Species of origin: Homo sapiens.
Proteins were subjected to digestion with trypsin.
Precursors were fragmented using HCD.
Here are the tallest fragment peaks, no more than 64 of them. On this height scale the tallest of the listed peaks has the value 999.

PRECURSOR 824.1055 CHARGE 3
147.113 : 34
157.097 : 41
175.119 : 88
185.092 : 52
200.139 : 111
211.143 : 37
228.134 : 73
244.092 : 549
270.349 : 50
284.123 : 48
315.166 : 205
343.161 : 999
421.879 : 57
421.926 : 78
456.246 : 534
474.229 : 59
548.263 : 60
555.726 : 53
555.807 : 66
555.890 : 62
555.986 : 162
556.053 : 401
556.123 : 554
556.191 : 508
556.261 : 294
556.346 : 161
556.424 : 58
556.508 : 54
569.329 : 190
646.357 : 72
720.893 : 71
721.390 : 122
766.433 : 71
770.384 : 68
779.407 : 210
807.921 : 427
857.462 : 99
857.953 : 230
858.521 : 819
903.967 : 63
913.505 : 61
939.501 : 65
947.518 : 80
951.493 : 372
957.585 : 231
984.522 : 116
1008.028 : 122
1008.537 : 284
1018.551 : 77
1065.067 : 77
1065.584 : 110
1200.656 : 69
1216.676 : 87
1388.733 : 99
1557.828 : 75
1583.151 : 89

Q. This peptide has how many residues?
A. It has 22 residues.

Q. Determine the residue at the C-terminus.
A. Lysine, written K.

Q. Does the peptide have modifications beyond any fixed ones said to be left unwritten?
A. Yes, this peptide carries carbamylation on the N-terminus and carbamidomethylation on C13.

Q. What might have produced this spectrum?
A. [Carbamyl]-AEVLISTVGPEDC[Carbamidomethyl]VVPFLTRPK
P(correct): 0.99

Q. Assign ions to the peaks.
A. y1 147.113, y7 858.521, y8 957.585, y10 1216.676, y13 1557.828, y13^2 779.407, y14^2 807.921, y15^2 857.462, y17^2 951.493, y18^2 1008.028, b2 244.092, b3 343.161, b4 456.246, b5 569.329, b9 913.505, a3 315.166, int VG 157.097, int GPE 284.123, y18^2 iso1 1008.537

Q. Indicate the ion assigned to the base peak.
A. That peak, m/z 343.161, is b3: the first 3 residues (AEV), charge 1+.

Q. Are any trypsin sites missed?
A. No missed sites.